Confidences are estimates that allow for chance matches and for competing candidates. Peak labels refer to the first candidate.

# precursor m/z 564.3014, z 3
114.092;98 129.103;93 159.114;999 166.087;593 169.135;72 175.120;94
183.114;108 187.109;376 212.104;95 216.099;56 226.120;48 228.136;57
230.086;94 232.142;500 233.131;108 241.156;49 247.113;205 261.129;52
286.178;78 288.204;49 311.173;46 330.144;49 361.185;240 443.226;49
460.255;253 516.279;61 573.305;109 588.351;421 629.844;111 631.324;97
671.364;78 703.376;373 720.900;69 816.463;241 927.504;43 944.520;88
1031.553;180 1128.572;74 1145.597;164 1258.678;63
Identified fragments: y1 at 175.120 | y2 at 232.142 | y3 at 361.185 | y4 at 460.255 | y5 at 588.351 | y6 at 703.376 | y7 at 816.463 | y8 at 944.520 | y9 at 1031.553 | y9²⁺ at 516.279 | y10 at 1145.597 | y10²⁺ at 573.305 | y11 at 1258.678 | y11²⁺ at 629.844 | b2 at 187.109 | b3 at 286.178 | y4-NH3 at 443.226 | y10-NH3 at 1128.572 | a2 at 159.114 | internal SQ at 216.099 | internal IN at 228.136 | internal VM[Oxidation] at 247.113 | internal M[Oxidation]I at 261.129 | internal NSQ at 330.144
Best candidate: SVVM[Oxidation]INSQLDKVEGR 0.99
Molecular formula: C70H123N21O25S | Intensity explained: 74% | Order not shown by the fragments: S1-V2

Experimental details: Taxonomy: Homo sapiens. Fragment ions were generated by HCD.